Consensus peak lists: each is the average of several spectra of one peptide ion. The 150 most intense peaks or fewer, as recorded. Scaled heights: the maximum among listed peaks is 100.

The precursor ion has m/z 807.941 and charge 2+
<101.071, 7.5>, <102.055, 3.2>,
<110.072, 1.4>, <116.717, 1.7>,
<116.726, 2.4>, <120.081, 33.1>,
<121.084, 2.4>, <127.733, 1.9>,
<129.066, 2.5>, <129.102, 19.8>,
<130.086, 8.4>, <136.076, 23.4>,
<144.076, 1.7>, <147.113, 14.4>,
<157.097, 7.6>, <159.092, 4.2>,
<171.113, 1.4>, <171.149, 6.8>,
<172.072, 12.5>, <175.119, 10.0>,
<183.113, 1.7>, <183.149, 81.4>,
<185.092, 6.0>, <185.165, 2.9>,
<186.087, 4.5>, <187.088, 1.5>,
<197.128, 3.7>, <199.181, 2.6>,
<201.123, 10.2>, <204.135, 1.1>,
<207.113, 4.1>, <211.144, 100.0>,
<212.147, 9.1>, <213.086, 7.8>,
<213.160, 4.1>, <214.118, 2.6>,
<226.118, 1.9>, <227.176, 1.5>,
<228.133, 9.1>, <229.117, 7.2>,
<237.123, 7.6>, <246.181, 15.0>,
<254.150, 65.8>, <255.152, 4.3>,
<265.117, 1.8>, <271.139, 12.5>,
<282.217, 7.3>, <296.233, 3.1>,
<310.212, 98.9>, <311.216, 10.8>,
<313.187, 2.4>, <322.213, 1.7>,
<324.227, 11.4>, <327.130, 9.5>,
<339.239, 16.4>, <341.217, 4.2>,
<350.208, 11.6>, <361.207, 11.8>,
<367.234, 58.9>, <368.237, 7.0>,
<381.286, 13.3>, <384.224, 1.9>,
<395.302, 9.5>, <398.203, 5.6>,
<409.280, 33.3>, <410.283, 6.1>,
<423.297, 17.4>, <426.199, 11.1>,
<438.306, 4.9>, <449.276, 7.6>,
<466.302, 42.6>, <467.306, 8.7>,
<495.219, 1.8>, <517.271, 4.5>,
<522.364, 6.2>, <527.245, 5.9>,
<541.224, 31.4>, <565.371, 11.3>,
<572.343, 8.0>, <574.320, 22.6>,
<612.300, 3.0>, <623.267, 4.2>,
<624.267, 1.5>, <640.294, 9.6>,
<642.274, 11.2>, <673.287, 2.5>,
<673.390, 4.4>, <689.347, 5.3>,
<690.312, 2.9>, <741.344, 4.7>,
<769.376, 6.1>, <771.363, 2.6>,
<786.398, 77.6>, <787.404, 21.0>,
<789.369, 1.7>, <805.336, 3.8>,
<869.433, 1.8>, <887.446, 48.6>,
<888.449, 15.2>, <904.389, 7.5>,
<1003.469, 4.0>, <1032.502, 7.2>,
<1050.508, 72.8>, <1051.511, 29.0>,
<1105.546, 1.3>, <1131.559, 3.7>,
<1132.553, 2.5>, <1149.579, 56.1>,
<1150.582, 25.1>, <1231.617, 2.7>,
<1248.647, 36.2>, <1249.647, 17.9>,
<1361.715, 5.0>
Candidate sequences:
1. (+43.01)-LPIVVYTPDNVDVK (0.99)
Elemental formula: C74H119N17O23; Calculated monoisotopic mass: 1613.8665 Da; Share of listed intensity explained: 79%; Backbone bonds with an ion: 12 of 13; Protein: Ecotin (eco, P23827); Position in protein: 133-146; Stretches of unproven order: N10-V11
Annotated peaks:
ion	m/z
a1	129.102
y1-NH3	130.086
imm. Y	136.076
y1	147.113
b1	157.097
int PI-CO	183.149
int PD-CO	185.092
int IV-CO	185.165
int PI	211.144
int PI isotope	212.147
int PD	213.086
int IV	213.160
int NV	214.118
int YT-CO	237.123
y2	246.181
b2	254.150
b2 isotope	255.152
int YT	265.117
int PIV	310.212
int PIV isotope	311.216
int PDN	327.130
a3	339.239
y3	361.207
b3	367.234
b3 isotope	368.237
int PIVV	409.280
int PIVV isotope	410.283
int PDNV	426.199
a4	438.306
b4	466.302
b4 isotope	467.306
int PDNVD	541.224
b5	565.371
int PIVVY	572.343
y5	574.320
int PDNVDV	640.294
int PIVVYT	673.390
y6	689.347
y7-NH3	769.376
y7	786.398
y7 isotope	787.404
y8-H2O	869.433
y8	887.446
y8 isotope	888.449
y9-H2O	1032.502
y9	1050.508
y9 isotope	1051.511
y10-H2O	1131.559
y10-H2O isotope	1132.553
y10	1149.579
y10 isotope	1150.582
y11-NH3	1231.617
y11	1248.647
y11 isotope	1249.647

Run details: This sample is of Escherichia coli origin. MS/MS fragmentation: HCD.